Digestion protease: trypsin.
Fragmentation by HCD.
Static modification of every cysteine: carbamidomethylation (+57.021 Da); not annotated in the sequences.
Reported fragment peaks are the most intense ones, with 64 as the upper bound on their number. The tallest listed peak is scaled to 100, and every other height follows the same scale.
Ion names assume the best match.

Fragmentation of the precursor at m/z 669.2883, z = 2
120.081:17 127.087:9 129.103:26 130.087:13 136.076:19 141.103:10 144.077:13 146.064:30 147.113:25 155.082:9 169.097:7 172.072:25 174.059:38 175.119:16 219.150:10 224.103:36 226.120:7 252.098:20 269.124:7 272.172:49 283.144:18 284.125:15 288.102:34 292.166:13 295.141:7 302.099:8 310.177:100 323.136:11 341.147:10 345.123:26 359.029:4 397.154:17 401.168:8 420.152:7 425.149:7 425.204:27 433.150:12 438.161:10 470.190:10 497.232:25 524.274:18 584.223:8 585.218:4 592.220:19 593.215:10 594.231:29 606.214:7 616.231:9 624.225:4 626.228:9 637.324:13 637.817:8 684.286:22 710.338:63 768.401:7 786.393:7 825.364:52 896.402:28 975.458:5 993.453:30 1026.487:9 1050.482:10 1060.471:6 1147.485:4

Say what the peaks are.
y1 +K 147.113
y2 +Y 310.177
y3 +D 425.204
y4 +V 524.274
y6 +GE 710.338
y7 +D 825.364
y8 +A 896.402
y9 +P 993.453
y9^2 497.232
y10 +G 1050.482
b1 +[+42.0106]-M 174.059
b2 +N 288.102
b3 +G 345.123
y1-H2O 129.103
y1-NH3 130.087
y2-H2O 292.166
y11-NH3 1147.485
b4-NH3 425.149
a1 146.064
internal GP-CO 127.087
internal PA-CO 141.103
internal NG-CO 144.077
internal GP 155.082
internal PA 169.097
internal NG 172.072
internal GPA 226.120
internal NGP 269.124
internal PAD 284.125
internal DGE 302.099
internal GPAD 341.147
internal DGEV 401.168
internal PADGE 470.190
Y immonium 136.076

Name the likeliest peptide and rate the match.
[+42.0106]-MNGPADGEVDYK (secure)